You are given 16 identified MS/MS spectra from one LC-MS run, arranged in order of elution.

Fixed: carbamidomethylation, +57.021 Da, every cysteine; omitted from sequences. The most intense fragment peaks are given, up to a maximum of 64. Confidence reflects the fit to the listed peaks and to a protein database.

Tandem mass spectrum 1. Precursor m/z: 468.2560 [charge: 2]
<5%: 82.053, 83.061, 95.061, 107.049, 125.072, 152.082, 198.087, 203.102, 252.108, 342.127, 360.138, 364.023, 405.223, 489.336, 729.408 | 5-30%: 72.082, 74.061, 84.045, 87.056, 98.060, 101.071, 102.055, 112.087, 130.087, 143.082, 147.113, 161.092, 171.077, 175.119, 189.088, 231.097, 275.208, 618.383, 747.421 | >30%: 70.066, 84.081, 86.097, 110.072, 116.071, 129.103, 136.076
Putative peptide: STEETIKK
Confidence in the match: 99%
Could also be: none
Share of listed intensity explained: 59%; Order not shown by the fragments: S1-T2, T5-I6
Fragment annotation:
84.081,immonium K-NH3
129.103,y1-H2O
86.097,immonium L/I
130.087,y1-NH3
147.113,y1
161.092,a2
74.061,immonium T
747.421,y6
102.055,immonium E
275.208,y2
189.088,b2
84.045,immonium E-H2O
171.077,b2-H2O
618.383,y5
489.336,y4
342.127,TEE-H2O internal
729.408,y6-H2O
360.138,TEE internal

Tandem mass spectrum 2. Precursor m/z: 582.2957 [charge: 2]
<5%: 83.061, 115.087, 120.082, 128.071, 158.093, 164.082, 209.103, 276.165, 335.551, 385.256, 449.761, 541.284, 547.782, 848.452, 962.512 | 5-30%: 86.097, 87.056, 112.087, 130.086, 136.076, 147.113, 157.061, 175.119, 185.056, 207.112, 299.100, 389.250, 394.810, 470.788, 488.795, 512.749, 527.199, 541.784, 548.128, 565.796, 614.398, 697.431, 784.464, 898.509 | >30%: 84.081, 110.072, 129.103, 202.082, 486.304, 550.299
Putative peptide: SNNSM[Oxidation]KPLRT
Confidence in the match: 99%
Could also be: none
Share of listed intensity explained: 55%; Order not shown by the fragments: S1-N2, S4-M5, R9-T10
Fragment annotation:
486.304,y4
84.081,immonium K-NH3
202.082,b2
550.299,p-CH4SO++
614.398,y5
697.431,y6-CH4SO
784.464,y7-CH4SO
86.097,immonium L/I
898.509,y8-CH4SO
87.056,immonium N
112.087,immonium R-NH3
299.100,b3-NH3
185.056,b2-NH3
389.250,y3
276.165,y2
848.452,y7
962.512,y8

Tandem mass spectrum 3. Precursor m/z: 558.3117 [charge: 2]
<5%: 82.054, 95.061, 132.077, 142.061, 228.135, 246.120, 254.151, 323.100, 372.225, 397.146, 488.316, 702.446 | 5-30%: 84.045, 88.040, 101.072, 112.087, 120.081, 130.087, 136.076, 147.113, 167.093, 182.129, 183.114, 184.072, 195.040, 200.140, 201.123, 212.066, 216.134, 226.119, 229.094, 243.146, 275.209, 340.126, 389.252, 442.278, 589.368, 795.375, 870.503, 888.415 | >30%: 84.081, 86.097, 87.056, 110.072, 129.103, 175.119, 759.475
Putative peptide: NNQGLTVNKK
Confidence in the match: 99%
Could also be: none
Share of listed intensity explained: 60%; Order not shown by the fragments: none
Fragment annotation:
84.081,immonium K-NH3
129.103,y1-H2O
86.097,immonium L/I
87.056,a1
759.475,y7
101.072,immonium Q
389.252,y3
589.368,y5
212.066,b2-NH3
229.094,b2
84.045,immonium Q-NH3
147.113,y1
130.087,y1-NH3
340.126,b3-NH3
275.209,y2
870.503,y8-NH3
372.225,y3-NH3
702.446,y6
488.316,y4
397.146,b4-NH3

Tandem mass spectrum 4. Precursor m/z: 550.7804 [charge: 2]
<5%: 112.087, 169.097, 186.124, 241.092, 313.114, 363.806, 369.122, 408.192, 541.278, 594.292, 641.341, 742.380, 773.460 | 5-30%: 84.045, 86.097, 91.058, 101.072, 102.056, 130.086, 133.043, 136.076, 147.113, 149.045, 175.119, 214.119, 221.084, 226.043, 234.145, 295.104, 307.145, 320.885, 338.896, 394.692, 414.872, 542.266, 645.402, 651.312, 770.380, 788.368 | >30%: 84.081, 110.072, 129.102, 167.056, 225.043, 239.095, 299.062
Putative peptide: VNVHGSVTCK
Confidence in the match: 99%
Could also be: none
Share of listed intensity explained: 34%; Order not shown by the fragments: V1-N2, G5-S6
Fragment annotation:
129.102,y1-H2O
84.081,immonium K-NH3
110.072,immonium H
147.113,y1
130.086,y1-NH3
214.119,b2
651.312,y6
307.145,y2
394.692,y7++
788.368,y7
133.043,immonium C(cam)
542.266,p-NH3++
408.192,y3
186.124,a2
594.292,b6

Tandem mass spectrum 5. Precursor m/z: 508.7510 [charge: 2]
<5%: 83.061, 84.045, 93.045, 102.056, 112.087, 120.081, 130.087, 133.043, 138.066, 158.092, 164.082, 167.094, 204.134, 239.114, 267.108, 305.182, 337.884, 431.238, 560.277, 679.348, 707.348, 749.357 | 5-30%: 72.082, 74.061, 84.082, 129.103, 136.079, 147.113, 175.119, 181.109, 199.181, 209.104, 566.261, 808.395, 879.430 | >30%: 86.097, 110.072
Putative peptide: HATFENAAR
Confidence in the match: 99%
Could also be: none
Share of listed intensity explained: 60%; Organism: Arabidopsis thaliana; Order not shown by the fragments: N6-A8
Fragment annotation:
110.072,immonium H
209.104,b2
181.109,a2
808.395,y7
175.119,y1
879.430,y8
74.061,immonium T
112.087,immonium R-NH3
120.081,immonium F
84.045,immonium E-H2O
158.092,y1-NH3
707.348,y6
102.056,immonium E
431.238,y4
560.277,y5

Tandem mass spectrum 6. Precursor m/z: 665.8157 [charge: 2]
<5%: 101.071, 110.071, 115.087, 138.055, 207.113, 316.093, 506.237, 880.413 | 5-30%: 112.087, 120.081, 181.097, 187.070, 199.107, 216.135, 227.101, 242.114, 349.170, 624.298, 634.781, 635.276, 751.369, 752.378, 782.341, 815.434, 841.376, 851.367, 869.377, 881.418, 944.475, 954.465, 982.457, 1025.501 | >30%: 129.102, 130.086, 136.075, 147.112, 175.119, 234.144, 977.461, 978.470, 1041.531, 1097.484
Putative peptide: YARDEFSLDSK
Confidence in the match: 99%
Could also be: none
Share of listed intensity explained: 63%; Order not shown by the fragments: Y1-D4
Fragment annotation:
136.075,immonium Y
129.102,y1-H2O
234.144,y2
1097.484,b9
147.112,y1
130.086,y1-NH3
635.276,b5
869.377,b7
954.465,a8
120.081,immonium F
216.135,y2-H2O
851.367,b7-H2O
349.170,y3
841.376,a7
982.457,b8
112.087,immonium R-NH3
782.341,b6
506.237,b4
207.113,a2

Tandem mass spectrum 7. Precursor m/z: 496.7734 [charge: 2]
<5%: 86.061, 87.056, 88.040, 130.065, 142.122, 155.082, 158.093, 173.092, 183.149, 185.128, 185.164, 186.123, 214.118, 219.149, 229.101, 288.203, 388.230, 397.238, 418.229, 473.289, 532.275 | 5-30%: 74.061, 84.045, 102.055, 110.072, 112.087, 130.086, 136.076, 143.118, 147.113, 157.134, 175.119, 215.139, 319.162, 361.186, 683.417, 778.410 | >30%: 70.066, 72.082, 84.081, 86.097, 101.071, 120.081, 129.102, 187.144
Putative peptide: TIFVNVGDK
Confidence in the match: 99%
Could also be: none
Share of listed intensity explained: 63%; Order not shown by the fragments: T1-I2, F3-V4, G7-D8
Fragment annotation:
86.097,immonium L/I
187.144,a2
120.081,immonium F
84.081,immonium K-NH3
72.082,immonium V
129.102,y1-H2O
147.113,y1
130.086,y1-NH3
74.061,a1
215.139,b2
778.410,y7
361.186,FVN internal
319.162,y3
532.275,y5
418.229,y4
214.118,VN internal
87.056,immonium N
186.123,VN-CO internal
88.040,immonium D

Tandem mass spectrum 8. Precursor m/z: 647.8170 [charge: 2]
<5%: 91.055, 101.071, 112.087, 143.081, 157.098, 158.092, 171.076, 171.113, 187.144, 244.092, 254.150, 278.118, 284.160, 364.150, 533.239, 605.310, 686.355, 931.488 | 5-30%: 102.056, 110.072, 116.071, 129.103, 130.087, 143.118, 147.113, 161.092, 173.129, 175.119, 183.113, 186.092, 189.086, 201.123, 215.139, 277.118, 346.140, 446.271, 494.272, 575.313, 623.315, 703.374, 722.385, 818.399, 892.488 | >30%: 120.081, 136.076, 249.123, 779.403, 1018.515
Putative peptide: FESLDQESLAR
Confidence in the match: 99%
Could also be: none
Share of listed intensity explained: 53%; Order not shown by the fragments: F1-E2, S8-A10
Fragment annotation:
120.081,immonium F
249.123,a2
1018.515,y9
175.119,y1
818.399,y7
277.118,b2
703.374,y6
173.129,SL-CO internal
102.056,immonium E
446.271,y4
346.140,b3-H2O
183.113,SL-H2O internal
575.313,y5
201.123,SL internal
101.071,immonium Q
931.488,y8
158.092,y1-NH3
364.150,b3
112.087,immonium R-NH3
244.092,DQ internal

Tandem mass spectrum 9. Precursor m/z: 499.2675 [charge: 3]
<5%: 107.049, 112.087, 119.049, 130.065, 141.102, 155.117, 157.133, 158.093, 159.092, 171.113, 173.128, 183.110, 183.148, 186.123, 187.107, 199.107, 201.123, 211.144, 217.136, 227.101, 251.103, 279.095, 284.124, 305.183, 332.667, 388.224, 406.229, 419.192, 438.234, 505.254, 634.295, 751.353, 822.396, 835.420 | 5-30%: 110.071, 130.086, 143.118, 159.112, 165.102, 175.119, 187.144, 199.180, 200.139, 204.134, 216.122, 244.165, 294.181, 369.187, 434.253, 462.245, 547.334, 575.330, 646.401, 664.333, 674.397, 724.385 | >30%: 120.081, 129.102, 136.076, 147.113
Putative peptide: RASFLVASPEGYAK
Confidence in the match: 99%
Could also be: none
Share of listed intensity explained: 70%; Order not shown by the fragments: R1-S3, P9-E10, G11-A13
Fragment annotation:
120.081,immonium F
129.102,y1-H2O
136.076,immonium Y
147.113,y1
575.330,b5
130.086,y1-NH3
462.245,b4
547.334,a5
143.118,VA-CO internal
674.397,b6
664.333,y6
200.139,y2-H2O
646.401,a6
434.253,a4
438.234,y4
112.087,immonium R-NH3
201.123,y2-NH3
332.667,y6++
227.101,PE internal
284.124,PEG internal
199.107,PE-CO internal
171.113,VA internal
751.353,y7
822.396,y8
158.093,b3++

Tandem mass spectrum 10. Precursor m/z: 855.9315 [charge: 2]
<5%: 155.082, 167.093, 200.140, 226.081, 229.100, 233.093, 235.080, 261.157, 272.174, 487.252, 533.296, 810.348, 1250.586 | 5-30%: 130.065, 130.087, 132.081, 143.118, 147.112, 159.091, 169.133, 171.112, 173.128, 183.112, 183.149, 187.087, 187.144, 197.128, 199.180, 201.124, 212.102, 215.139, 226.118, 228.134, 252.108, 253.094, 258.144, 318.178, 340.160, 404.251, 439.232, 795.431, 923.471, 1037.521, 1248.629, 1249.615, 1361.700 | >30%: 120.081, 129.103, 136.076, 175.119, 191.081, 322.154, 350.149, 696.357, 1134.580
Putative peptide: YWLNPNQVYESGLK
Confidence in the match: 99%
Could also be: none
Share of listed intensity explained: 65%; Order not shown by the fragments: Y1-W2, S11-L13
Fragment annotation:
136.076,immonium Y
350.149,b2
322.154,a2
129.103,y1-H2O
1134.580,y10
696.357,y6
159.091,immonium W
147.112,y1
212.102,NP internal
1248.629,y11
340.160,PNQ internal
130.087,y1-NH3
228.134,LN internal
404.251,y4
795.431,y7
143.118,GL-CO internal
1361.700,y12
258.144,SGL internal
439.232,LNPN internal
1037.521,y9
171.112,GL internal
923.471,y8
533.296,y5
200.140,LN-CO internal

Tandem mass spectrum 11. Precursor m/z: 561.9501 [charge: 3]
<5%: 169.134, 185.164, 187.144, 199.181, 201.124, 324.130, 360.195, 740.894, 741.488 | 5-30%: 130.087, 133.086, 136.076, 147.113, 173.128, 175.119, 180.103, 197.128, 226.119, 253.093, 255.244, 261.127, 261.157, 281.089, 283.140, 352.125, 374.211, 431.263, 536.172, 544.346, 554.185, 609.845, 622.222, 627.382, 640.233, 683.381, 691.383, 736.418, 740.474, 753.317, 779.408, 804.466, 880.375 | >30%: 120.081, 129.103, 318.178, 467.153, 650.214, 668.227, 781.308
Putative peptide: QHANPNMSIM[Oxidation]LIGNK
Confidence in the match: 99%
Could also be: none
Share of listed intensity explained: 25%; Organism: Arabidopsis thaliana; Order not shown by the fragments: Q1-S8
Fragment annotation:
129.103,y1-H2O
318.178,y3
431.263,y4
804.466,y7
147.113,y1
544.346,y5
627.382,y6-CH4SO
130.087,y1-NH3
691.383,y6
880.375,b8
261.157,y2

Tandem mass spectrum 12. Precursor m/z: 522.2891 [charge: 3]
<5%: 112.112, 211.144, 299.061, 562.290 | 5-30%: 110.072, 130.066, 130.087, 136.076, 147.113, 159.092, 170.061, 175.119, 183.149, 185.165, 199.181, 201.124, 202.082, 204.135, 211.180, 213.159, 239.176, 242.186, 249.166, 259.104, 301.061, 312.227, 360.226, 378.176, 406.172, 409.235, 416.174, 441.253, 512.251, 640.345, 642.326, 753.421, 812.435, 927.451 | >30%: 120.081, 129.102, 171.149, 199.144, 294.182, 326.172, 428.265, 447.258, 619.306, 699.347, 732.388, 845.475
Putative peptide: LKWPLDLGSNFFK
Confidence in the match: 99%
Could also be: none
Share of listed intensity explained: 41%; Order not shown by the fragments: L1-K2, P4-L5, S9-N10
Fragment annotation:
129.102,y1-H2O
699.347,y6
120.081,immonium F
428.265,b3
326.172,PLD internal
294.182,y2
159.092,immonium W
147.113,y1
512.251,WPLD internal
130.087,y1-NH3
441.253,y3
642.326,y5
242.186,b2
259.104,GSN internal
406.172,GSNF internal
812.435,y7
753.421,b6
927.451,y8
Probably mixed in: VVLIGDSGVGK/2 at m/z 522.31, with b2 199.144, y2 204.135, b3 312.227, y4 360.226, y5 447.258, y7 619.306, y8 732.388, y9 845.475

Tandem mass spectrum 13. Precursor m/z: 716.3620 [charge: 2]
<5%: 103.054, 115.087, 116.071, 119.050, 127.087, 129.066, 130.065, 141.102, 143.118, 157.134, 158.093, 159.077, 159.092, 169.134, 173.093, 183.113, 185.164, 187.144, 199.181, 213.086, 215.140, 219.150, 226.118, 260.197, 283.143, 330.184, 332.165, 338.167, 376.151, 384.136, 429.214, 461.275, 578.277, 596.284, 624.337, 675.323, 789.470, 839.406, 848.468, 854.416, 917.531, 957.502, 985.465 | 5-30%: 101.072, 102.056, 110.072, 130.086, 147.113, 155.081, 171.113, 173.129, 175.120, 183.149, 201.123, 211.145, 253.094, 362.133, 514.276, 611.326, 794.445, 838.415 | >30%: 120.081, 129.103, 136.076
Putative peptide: [Gln->pyro-Glu]-QYSLYGLYSNLK
Confidence in the match: 99%
Could also be: none
Share of listed intensity explained: 37%; Order not shown by the fragments: Q1-S3, G6-L7, S9-N10
Fragment annotation:
136.076,immonium Y
129.103,y1-H2O
147.113,y1
130.086,y1-NH3
794.445,y7
362.133,b3
101.072,immonium Q
624.337,y5
957.502,y8
461.275,y4
260.197,y2

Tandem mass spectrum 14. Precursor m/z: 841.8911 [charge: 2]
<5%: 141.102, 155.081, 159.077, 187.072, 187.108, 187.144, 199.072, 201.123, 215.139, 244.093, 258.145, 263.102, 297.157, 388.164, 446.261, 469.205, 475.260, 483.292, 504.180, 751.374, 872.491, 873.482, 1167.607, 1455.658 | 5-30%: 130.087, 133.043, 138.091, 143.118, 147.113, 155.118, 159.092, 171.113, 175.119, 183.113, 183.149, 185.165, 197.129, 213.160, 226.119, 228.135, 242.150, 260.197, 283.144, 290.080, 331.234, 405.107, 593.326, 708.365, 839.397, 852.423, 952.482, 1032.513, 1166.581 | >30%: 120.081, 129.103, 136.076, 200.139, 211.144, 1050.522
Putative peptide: NICEDVLMDFDALK
Confidence in the match: 99%
Could also be: none
Share of listed intensity explained: 45%; Organism: Arabidopsis thaliana; Order not shown by the fragments: N1-I2, D5-V6
Fragment annotation:
120.081,immonium F
200.139,a2
129.103,y1-H2O
405.107,CED internal
952.482,y8
839.397,y7
228.135,b2
147.113,y1
593.326,y5
708.365,y6
133.043,immonium C(cam)
130.087,y1-NH3
1166.581,y10
331.234,y3
260.197,y2
388.164,b3
1455.658,y12
504.180,CEDV internal
446.261,y4

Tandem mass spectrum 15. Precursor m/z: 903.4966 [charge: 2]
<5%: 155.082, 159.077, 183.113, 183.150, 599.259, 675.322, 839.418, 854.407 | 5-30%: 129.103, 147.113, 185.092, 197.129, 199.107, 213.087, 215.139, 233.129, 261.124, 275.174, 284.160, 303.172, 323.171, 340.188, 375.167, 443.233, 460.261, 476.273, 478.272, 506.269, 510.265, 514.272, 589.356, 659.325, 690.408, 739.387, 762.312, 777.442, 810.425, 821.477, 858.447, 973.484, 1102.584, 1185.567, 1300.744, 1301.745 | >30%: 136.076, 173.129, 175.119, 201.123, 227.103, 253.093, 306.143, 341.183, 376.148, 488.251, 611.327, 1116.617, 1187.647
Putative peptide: SLTGFIAPEISTLSELK
Confidence in the match: 99%
Could also be: none
Share of listed intensity explained: 45%; Order not shown by the fragments: S1-L2, T3-F5, P8-I10, S14-L16
Fragment annotation:
1116.617,y10
1187.647,y11
173.129,a2
341.183,b4-H2O
488.251,b5-H2O
201.123,b2
306.143,TGF internal
340.188,PEI internal
476.273,y4
129.103,y1-H2O
777.442,y7
1301.745,y12 13C
589.356,y5
1300.744,y12
284.160,b3-H2O
147.113,y1
690.408,y6
506.269,b5
183.113,b2-H2O

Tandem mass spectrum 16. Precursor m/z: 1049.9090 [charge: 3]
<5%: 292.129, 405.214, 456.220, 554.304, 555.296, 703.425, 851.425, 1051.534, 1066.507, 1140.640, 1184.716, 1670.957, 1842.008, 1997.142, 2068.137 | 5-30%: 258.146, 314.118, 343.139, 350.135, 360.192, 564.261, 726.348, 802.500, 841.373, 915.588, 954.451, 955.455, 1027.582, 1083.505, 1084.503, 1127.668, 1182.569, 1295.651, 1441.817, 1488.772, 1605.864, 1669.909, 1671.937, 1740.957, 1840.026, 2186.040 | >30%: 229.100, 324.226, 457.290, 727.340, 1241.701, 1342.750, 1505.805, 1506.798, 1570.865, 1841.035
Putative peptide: ITYADLYQLAGVVAVEVTGGPDIVFVPGRK
Confidence in the match: 90%
Could also be: none
Share of listed intensity explained: 42%; Order not shown by the fragments: I1-D5, L6-V12, P21-D22, F25-V26, P27-K30
Fragment annotation:
457.290,y4
1342.750,y13
1570.865,y15
1241.701,y12
1841.035,y18 13C
1740.957,y17
915.588,y8
360.192,b3-H2O
1840.026,y18
350.135,YAD internal
1441.817,y14
1669.909,y16
802.500,y7
258.146,VTG internal
564.261,b5
1127.668,y10
703.425,y6
405.214,LYQ internal

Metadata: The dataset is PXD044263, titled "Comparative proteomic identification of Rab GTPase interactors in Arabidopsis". Species sampled: Arabidopsis thaliana. Sample details: strain: Col-0; material: roots; treatment: naphthyl acetic acid; dose: 5 µM; time: 3 days after treatment (17 days growth); medium: 0.3x Murashige and Skoog, 1% sucrose, liquid; extract: anti-GFP co-immunoprecipitation of crosslinked microsomes. Peptides were produced with trypsin as the protease. Recorded on Q Exactive.